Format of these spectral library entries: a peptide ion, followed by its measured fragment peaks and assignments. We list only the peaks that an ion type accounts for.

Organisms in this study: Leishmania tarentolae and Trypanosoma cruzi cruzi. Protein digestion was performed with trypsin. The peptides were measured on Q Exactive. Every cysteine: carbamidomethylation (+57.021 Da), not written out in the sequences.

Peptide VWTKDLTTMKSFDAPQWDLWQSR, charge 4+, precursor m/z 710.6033
226.12: 29 internal-PQ
258.16: 15 a2
262.15: 14 y2
286.15: 23 b2
302.11: 7 internal-WD
390.21: 34 y3
527.22: 15 internal-PQWD
576.29: 86 y4
599.79: 10 y9-NH3(2+)
608.30: 9 y9(2+)
689.38: 57 y5
719.88: 7 b12(2+)
743.41: 10 b6
777.38: 16 b13(2+)
803.91: 7 b14-H2O(2+)
804.40: 100 y6
812.91: 21 b14(2+)
925.46: 17 b16(2+)
990.48: 68 y7
1076.01: 7 b18(2+)
1076.53: 22 b9
1101.51: 11 y8-NH3
1118.54: 11 y8
1624.82: 8 b14
Probability correct: 0.99

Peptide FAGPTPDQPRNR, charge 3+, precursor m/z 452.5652
120.08: 100 immonium F
127.09: 10 internal-GP-CO
155.08: 9 internal-GP
171.11: 5 internal-PT-CO
175.12: 9 y1
191.12: 34 a2
199.11: 4 internal-PT
219.11: 13 b2
335.69: 41 y5(2+)
433.22: 5 y7-NH3(2+)
441.73: 46 y7(2+)
492.25: 12 y8(2+)
540.78: 16 y9(2+)
569.29: 86 y10(2+)
604.81: 30 y11(2+)
670.38: 5 y5
865.43: 9 y7-NH3
882.45: 5 y7
Probability correct: 0.99